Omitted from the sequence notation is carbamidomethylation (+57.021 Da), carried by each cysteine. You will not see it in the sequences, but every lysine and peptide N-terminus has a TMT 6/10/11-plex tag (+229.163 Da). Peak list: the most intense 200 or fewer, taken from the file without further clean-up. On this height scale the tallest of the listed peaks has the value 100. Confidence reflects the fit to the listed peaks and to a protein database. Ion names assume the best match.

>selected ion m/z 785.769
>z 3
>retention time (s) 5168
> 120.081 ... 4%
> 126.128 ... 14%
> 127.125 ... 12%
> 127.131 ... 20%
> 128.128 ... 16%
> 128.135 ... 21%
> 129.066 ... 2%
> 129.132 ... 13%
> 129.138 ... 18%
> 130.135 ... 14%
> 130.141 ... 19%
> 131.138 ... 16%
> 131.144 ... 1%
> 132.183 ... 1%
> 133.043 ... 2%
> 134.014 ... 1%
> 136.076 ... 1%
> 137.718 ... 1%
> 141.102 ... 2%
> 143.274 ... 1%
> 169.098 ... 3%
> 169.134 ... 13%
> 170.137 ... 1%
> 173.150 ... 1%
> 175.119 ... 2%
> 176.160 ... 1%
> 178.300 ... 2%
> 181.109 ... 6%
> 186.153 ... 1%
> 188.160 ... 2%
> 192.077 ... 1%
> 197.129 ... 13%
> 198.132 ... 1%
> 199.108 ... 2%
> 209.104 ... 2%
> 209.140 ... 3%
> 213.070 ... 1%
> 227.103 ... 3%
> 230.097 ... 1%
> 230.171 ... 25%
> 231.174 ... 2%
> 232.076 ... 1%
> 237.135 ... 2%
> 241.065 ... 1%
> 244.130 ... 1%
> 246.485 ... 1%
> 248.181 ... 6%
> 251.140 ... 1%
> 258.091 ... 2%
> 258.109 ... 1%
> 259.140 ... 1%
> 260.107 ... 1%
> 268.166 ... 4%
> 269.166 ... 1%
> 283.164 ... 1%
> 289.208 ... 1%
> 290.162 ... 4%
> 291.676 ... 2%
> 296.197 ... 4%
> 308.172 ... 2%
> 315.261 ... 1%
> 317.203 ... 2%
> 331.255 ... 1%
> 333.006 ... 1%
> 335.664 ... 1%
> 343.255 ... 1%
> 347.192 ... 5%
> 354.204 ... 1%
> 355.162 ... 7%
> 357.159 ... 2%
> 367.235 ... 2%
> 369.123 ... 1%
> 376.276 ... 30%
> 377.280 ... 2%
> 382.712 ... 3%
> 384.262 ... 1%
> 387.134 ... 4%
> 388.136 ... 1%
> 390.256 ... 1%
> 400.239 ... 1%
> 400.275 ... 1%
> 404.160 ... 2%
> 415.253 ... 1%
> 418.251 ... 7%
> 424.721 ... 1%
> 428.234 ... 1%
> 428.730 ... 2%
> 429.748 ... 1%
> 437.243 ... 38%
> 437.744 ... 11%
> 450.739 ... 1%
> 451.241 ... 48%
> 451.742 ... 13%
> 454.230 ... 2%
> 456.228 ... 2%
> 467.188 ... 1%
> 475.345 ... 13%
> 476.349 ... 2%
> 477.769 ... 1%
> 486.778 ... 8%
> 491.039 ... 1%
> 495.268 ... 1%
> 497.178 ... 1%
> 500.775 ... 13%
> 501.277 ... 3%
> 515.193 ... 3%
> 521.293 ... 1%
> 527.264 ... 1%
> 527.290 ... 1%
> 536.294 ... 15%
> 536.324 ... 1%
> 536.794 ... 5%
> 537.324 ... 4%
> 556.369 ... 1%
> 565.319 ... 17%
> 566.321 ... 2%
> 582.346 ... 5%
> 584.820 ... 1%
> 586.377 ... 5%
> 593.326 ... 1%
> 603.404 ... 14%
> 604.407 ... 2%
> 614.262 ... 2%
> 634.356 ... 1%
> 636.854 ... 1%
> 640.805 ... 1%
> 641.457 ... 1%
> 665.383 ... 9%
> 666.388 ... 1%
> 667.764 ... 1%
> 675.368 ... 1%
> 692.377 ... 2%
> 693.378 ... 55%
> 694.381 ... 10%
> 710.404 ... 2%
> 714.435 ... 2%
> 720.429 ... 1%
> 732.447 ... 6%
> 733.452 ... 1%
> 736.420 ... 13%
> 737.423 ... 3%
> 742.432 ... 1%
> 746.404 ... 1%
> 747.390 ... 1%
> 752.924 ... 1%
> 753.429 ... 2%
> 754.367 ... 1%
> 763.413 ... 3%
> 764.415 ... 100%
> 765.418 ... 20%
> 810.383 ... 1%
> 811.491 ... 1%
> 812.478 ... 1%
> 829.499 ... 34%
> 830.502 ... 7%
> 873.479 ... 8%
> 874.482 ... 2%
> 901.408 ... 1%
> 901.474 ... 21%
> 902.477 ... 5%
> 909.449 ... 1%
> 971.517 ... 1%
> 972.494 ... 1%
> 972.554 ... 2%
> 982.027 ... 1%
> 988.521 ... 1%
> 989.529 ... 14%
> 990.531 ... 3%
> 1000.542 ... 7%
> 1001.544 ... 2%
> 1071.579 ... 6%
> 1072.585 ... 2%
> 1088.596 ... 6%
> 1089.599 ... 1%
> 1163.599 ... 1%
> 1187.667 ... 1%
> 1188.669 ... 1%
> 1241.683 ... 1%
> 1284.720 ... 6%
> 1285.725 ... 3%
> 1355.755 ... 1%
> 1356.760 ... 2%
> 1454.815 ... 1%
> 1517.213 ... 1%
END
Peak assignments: 376.276 (y1), 475.345 (y2), 603.404 (y3), 732.447 (y4), 829.499 (y5), 415.253 (y5++), 989.529 (y6), 495.268 (y6++), 1088.596 (y7), 1187.667 (y8), 1284.720 (y9), 1355.755 (y10), 1454.815 (y11), 317.203 (b1), 418.251 (b2), 565.319 (b3), 693.378 (b4), 764.415 (b5), 901.474 (b6), 451.241 (b6++), 1000.542 (b7), 500.775 (b7++), 1071.579 (b8), 536.294 (b8++), 584.820 (b9++), 634.356 (b10++), 586.377 (y3-NH3), 714.435 (y4-H2O), 811.491 (y5-H2O), 812.478 (y5-NH3), 971.517 (y6-H2O), 972.494 (y6-NH3), 400.239 (b2-H2O), 675.368 (b4-H2O), 746.404 (b5-H2O), 747.390 (b5-NH3), 527.290 (b8-H2O++), 289.208 (a1), 390.256 (a2), 537.324 (a3), 665.383 (a4), 736.420 (a5), 873.479 (a6), 972.554 (a7), 141.102 (internal AP-CO), 169.098 (internal AP), 169.134 (internal PV-CO), 181.109 (internal AH-CO), 197.129 (internal PV), 199.108 (internal PE-CO), 209.104 (internal AH), 209.140 (internal HV-CO), 227.103 (internal PE), 230.097 (internal CP-CO), 237.135 (internal HV), 258.091 (internal CP), 258.109 (internal EQ), 260.107 (internal VC), 268.166 (internal VAP), 296.197 (internal PVV), 308.172 (internal AHV), 355.162 (internal PEQ), 357.159 (internal VCP), 367.235 (internal VAPV), 369.123 (internal CPE-H2O), 387.134 (internal CPE), 454.230 (internal PEQV), 456.228 (internal PVVC), 515.193 (internal CPEQ), 120.081 (immonium F), 133.043 (immonium C(cam)), 230.171 (cleaved tag), 126.128 (reporter), 127.125 (reporter), 127.131 (reporter), 128.128 (reporter), 128.135 (reporter), 129.132 (reporter), 129.138 (reporter), 130.135 (reporter), 130.141 (reporter), 131.138 (reporter), 131.144 (reporter), 170.137 (internal PV-CO M+1), 198.132 (internal PV M+1), 231.174 (cleaved tag M+1), 269.166 (internal VAP M+1), 377.280 (y1 M+1), 388.136 (internal CPE M+1), 451.742 (b6++ M+1), 476.349 (y2 M+1), 501.277 (b7++ M+1), 536.794 (b8++ M+1), 566.321 (b3 M+1), 604.407 (y3 M+1), 666.388 (a4 M+1), 694.381 (b4 M+1), 733.452 (y4 M+1), 737.423 (a5 M+1), 765.418 (b5 M+1), 830.502 (y5 M+1), 874.482 (a6 M+1), 902.477 (b6 M+1), 990.531 (y6 M+1), 1001.544 (b7 M+1), 1072.585 (b8 M+1), 1089.599 (y7 M+1), 1188.669 (y8 M+1), 1285.725 (y9 M+1), 1356.760 (y10 M+1)
First choice: STFQAHVAPVVCPEQVK
How sure: secure
Mods: only the fixed ones
Formula: C100[13C]8H173N25[15N]2O29S
Monoisotopic mass: 2354.2822 Da
Organism: Mus musculus
Measured neutral mass: 2354.285 Da
Order not fixed by the main ion series: none

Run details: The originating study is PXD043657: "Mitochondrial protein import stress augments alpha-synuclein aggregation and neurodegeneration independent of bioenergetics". The origin of the sample is Mus musculus. Recorded for this sample: material: spinal cord, Triton X-100 insoluble fraction; extract: 0.5% Triton X-100 insoluble fraction. Digestion of the proteins employed trypsin. Instrument: Orbitrap Fusion Lumos.